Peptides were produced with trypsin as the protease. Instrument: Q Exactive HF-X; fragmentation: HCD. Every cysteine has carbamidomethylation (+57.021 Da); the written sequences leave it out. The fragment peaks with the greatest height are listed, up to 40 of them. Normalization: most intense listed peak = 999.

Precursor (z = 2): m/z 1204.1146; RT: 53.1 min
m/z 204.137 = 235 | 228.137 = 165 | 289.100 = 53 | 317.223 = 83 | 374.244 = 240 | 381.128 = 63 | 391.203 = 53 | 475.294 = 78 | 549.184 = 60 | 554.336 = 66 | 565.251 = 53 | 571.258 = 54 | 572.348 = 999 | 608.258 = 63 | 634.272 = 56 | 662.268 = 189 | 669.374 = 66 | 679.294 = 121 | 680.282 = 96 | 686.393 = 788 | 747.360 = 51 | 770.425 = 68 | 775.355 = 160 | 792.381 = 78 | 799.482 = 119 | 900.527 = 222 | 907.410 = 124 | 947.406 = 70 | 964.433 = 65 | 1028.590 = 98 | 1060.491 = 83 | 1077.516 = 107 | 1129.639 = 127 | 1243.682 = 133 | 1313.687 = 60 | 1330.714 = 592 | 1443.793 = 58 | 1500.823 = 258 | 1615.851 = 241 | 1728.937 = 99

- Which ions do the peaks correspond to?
  204.137: y2 +GK
317.223: y3 +L
374.244: y4 +G
475.294: y5 +T
572.348: y6 +P
686.393: y7 +N
799.482: y8 +I
900.527: y9 +T
1028.590: y10 +Q
1129.639: y11 +T
1243.682: y12 +N
1330.714: y13 +S
1443.793: y14 +I
1500.823: y15 +G
1615.851: y16 +D
1728.937: y17 +L
228.137: b2 +LN
391.203: b3 +Y
608.258: b5 +GC
679.294: b6 +A
792.381: b7 +L
907.410: b8 +D
964.433: b9 +G
1077.516: b10 +I
554.336: y6-H2O
1313.687: y13-NH3
662.268: b6-NH3
775.355: b7-NH3
947.406: b9-NH3
1060.491: b10-NH3
289.100: int(GCA)
381.128: int(YGC)

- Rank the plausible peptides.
    LNYGCALDGISNTQTINPTGLGK (secure)